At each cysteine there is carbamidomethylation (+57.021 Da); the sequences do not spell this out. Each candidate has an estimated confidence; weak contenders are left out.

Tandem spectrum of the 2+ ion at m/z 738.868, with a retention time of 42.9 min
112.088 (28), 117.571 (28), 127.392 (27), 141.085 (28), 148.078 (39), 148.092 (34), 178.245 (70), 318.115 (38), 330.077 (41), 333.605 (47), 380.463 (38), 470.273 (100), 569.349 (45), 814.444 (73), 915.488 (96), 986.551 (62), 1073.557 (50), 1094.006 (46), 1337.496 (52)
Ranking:
#1 SAASSSATSSAVPTPR [strong]
Monoisotopic mass: 1475.7216 Da; Backbone bonds with an ion: 5 of 15; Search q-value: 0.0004; Protein match: Protein hsr-9 (hsr-9, Q7JKP6); Taxon: Caenorhabditis elegans; Measured neutral mass: 1475.721 Da
Fragment ions:
112.088 28 imm(R-NH3)
117.571 28 ?
127.392 27 ?
141.085 28 ?
148.078 39 ?
148.092 34 ?
178.245 70 ?
318.115 38 ?
330.077 41 ?
333.605 47 ?
380.463 38 ?
470.273 100 y_4
569.349 45 y_5
814.444 73 y_8
915.488 96 y_9
986.551 62 ?
1073.557 50 y_11
1094.006 46 ?
1337.496 52 ?

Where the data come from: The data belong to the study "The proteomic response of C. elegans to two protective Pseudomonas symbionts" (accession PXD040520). Biological source: Caenorhabditis elegans. The study asks how two protective Pseudomonas isolates from the natural C. elegans microbiota change the host proteome. Wild-type worms were raised on peptone-free medium plates with lawns of P. lurida MYb11, P. fluorescens MYb115 or the control E. coli OP50, and were harvested as young adults, with four biological replicates per diet. Sample details: material: whole body; genotype: wild type; treatment: Escherichia coli OP50 (control); time: 12 h post L4 (young adult); medium: peptone-free medium plates. The proteins underwent trypsin digestion. Which instrument and fragmentation? Orbitrap Fusion Lumos and HCD.